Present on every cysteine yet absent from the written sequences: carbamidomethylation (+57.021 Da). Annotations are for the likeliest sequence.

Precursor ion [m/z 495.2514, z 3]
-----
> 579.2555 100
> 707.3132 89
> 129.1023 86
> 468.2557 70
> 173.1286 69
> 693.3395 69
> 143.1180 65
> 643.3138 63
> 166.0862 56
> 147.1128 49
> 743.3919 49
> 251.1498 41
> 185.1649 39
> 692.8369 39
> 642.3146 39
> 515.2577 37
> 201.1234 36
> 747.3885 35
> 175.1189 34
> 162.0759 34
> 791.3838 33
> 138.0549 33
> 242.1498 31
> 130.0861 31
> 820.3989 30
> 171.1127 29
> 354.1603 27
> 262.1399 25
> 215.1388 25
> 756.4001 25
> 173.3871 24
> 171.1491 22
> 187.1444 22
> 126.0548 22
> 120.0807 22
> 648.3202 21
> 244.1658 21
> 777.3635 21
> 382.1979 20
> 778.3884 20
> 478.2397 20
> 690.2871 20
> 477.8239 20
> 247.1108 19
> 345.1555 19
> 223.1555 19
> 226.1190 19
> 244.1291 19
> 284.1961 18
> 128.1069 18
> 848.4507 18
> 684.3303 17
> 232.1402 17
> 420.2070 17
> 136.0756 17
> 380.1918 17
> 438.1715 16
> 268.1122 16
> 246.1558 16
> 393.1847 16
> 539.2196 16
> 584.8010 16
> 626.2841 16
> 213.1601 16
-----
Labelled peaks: y_1-H2O+ 129.1023, y_1-NH3+ 130.0861, y_1+ 147.1128, a_2+ 173.1286, b_2+ 201.1234, y_2-H2O+ 244.1291, y_2+ 262.1399, y_4+ 420.2070, int(DANH) 438.1715, b_9++ 468.2557, y_11++ 584.8010, y_12++ 642.3146, y_6+ 648.3202, y_13-NH3++ 684.3303, y_13++ 692.8369, y_7+ 747.3885
Candidate peptides:
* VTDANHVVVEGTDK: 99%
PTMs: none | Error: +0.6 ppm | Bonds covered: 9 of 13 | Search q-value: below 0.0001 | Measured neutral mass: 1482.732 Da | Order taken from the database: A4-V7, G11-T12

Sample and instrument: The sample: organism: human gut microbiota; material: fecal microbes (stool). Digested with trypsin. Fragmentation was carried out by HCD, with Orbitrap Fusion as the instrument.